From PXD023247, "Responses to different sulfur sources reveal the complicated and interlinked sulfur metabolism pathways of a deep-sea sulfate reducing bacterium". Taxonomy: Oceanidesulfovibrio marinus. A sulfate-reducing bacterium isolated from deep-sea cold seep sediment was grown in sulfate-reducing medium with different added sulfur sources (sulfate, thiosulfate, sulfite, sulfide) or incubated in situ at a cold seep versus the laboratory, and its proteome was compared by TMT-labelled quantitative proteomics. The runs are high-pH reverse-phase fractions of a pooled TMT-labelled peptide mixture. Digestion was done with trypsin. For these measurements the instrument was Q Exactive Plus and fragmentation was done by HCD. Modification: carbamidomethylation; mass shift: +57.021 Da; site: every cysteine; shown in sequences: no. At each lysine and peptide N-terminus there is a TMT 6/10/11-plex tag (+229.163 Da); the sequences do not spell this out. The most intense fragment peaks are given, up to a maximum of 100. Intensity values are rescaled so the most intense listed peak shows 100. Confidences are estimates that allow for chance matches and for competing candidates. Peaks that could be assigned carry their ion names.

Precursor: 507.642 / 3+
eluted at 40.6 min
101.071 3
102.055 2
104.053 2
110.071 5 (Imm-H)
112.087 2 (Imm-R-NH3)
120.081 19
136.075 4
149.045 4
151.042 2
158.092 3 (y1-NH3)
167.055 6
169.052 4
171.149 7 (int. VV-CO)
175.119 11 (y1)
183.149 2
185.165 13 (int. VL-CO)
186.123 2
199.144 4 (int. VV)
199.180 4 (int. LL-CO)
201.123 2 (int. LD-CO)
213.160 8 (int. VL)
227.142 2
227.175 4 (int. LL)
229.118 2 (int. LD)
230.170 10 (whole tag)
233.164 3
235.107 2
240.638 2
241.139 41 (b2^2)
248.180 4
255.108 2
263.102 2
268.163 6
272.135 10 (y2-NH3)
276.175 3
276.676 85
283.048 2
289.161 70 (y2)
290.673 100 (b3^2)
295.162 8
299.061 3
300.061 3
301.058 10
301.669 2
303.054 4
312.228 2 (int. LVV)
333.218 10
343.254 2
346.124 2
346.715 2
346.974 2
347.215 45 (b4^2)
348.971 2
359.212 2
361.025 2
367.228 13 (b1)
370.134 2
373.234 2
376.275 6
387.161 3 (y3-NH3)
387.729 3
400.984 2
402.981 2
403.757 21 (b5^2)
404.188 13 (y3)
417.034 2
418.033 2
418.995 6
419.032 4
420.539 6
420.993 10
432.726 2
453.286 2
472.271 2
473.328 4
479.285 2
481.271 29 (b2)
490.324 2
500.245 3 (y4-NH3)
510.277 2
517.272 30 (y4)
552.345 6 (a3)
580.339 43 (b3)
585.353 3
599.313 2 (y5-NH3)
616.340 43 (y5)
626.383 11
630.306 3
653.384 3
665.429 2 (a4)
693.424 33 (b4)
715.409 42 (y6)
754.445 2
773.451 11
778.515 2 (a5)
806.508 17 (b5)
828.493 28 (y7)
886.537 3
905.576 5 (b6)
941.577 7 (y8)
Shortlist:
1. HNVLLVVLDNR, high
Modified residues: only the fixed ones; Backbone bonds with an ion: 10 of 10; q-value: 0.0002; Organism: Oceanidesulfovibrio marinus; Neutral mass: 1519.904 Da; Order not fixed by the main ion series: none